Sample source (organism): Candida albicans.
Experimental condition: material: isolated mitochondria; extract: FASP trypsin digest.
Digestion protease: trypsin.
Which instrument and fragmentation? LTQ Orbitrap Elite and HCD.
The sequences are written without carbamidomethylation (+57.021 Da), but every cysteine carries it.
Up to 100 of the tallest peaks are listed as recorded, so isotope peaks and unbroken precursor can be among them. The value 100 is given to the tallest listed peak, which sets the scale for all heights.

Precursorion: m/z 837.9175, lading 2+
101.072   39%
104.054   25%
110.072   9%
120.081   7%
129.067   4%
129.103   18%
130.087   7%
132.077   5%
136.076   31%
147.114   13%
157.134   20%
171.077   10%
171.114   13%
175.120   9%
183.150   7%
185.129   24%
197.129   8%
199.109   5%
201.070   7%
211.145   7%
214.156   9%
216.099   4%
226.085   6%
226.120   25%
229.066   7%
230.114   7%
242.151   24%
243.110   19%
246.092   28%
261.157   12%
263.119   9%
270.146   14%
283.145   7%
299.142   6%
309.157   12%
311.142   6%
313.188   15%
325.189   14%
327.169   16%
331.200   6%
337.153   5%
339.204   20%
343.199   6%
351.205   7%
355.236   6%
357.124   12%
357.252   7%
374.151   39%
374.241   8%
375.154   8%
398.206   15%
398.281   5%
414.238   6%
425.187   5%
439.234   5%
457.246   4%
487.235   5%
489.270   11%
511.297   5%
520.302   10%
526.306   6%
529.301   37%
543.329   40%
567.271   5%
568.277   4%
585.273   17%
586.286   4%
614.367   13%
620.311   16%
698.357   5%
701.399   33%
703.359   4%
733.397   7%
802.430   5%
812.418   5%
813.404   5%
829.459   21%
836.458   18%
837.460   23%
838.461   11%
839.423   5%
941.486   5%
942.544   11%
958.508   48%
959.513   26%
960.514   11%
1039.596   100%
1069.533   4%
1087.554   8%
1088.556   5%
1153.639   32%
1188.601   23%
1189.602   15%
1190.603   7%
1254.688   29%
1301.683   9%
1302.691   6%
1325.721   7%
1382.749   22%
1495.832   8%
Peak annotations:
- y1, 147.114
- y2, 261.157
- y3, 374.241
- y4, 489.270
- y5, 620.311
- y6, 733.397
- y8, 958.508
- y9, 1087.554
- y10, 1188.601
- y11, 1301.683
- b2, 246.092
- b3, 374.151
- b4, 487.235
- y1-H2O, 129.103
- y1-NH3, 130.087
- y8-NH3, 941.486
- y9-H2O, 1069.533
- y10-NH3²⁺, 586.286
- b2-NH3, 229.066
- b3-NH3, 357.124
- int(QLT-H2O), 325.189
- int(PQI), 339.204
- int(QLT), 343.199
- int(NQLT), 457.246
- int(PQIMD), 585.273
- int(PQIMDL), 698.357
- immonium Q, 101.072
- immonium M, 104.054
- b3 M+1, 375.154
- y8 M+1, 959.513
- y8 M+2, 960.514
- y9 M+1, 1088.556
- y10 M+1, 1189.602
- y10 M+2, 1190.603
- y11 M+1, 1302.691
Leading candidate: MNQLTEPQIMDLNK
Match probability: 99%
Modified residues: none; Precursor error: +5.2 ppm; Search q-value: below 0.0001; Taxon: Candida albicans; Observed mass: 1673.820 Da